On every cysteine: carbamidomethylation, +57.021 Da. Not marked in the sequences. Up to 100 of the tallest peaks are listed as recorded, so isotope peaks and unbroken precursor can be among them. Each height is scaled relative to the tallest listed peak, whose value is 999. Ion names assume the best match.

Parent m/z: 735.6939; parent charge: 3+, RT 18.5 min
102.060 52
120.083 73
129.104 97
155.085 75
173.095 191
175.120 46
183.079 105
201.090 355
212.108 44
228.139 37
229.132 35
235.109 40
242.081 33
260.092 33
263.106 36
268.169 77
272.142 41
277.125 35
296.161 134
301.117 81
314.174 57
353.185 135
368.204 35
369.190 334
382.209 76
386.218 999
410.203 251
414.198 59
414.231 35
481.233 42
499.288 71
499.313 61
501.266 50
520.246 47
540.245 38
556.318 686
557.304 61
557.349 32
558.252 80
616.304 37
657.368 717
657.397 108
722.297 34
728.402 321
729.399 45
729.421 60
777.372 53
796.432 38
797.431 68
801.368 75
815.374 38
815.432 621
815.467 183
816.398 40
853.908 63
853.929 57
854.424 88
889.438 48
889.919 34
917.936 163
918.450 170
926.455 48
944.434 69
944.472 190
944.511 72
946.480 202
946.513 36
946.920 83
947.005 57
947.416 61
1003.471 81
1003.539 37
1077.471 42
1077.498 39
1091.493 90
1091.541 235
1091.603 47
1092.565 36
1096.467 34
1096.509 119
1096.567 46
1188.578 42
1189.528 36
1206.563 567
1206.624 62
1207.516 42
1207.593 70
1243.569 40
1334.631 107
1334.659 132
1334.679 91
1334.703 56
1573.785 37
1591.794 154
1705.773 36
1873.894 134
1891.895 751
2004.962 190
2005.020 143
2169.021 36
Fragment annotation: y1 +R = 175.120, y3 +PN = 386.218, y4 +I = 499.288, y5 +G = 556.318, y6 +T = 657.368, y7 +A = 728.402, y8 +S = 815.432, y9 +E = 944.472, y10 +F = 1091.541, y11 +D = 1206.563, y12 +K = 1334.679, y15 +SGL = 1591.794, y15²⁺ = 796.432, y16²⁺ +D = 853.929, y17²⁺ +A = 889.438, y18²⁺ +G = 917.936, y19 +G = 1891.895, y19²⁺ = 946.480, y20 +L = 2005.020, b2 +EA = 201.090, b3 +L = 314.174, b18²⁺ = 853.908, y2-NH3 = 272.142, y3-H2O = 368.204, y3-NH3 = 369.190, y8-H2O = 797.431, y9-H2O = 926.455, y11-H2O = 1188.578, y11-NH3 = 1189.528, y15-H2O = 1573.785, y19-H2O = 1873.894, b2-H2O = 183.079, b3-H2O = 296.161, b4-H2O = 353.185, b5-H2O = 410.203, b6-H2O = 481.233, b12-H2O = 1096.509, b13-H2O = 1243.569, b17-H2O²⁺ = 816.398, a2 = 173.095, int. LGG = 228.139, int. DF-CO = 235.109, int. DSG-H2O = 242.081, int. DSG = 260.092, int. DF = 263.106, int. GIP = 268.169, int. GGAD = 301.117, int. GIPN = 382.209, int. GLKD = 414.231, int. KDFE = 520.246, F immonium = 120.083, y7 iso1 = 729.399, y16²⁺ iso1 = 854.424, y18²⁺ iso1 = 918.450
Possible sequences: {"EALGGADSGLKDFESATGIPNR": 0.99}
Explained intensity: 76%
Bonds covered: 17 of 21
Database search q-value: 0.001
Residues the ladder does not order: E1-A2, S8-L10, P20-N21

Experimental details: Biological source: Penaeus vannamei. The study asks whether hemocyanin isoforms predicted from the genome of the Pacific whiteleg shrimp, including a β-type subunit, are present as proteins, and how they are arranged in hexamer and dodecamer oligomers. Hemocyanin oligomer fractions from shrimp hemolymph were separated by size-exclusion HPLC, and each fraction was analysed by LC-MS/MS to identify its subunit isoforms. The sample: material: hemolymph. Protein digestion was performed with trypsin. The peptides were measured on TripleTOF 5600.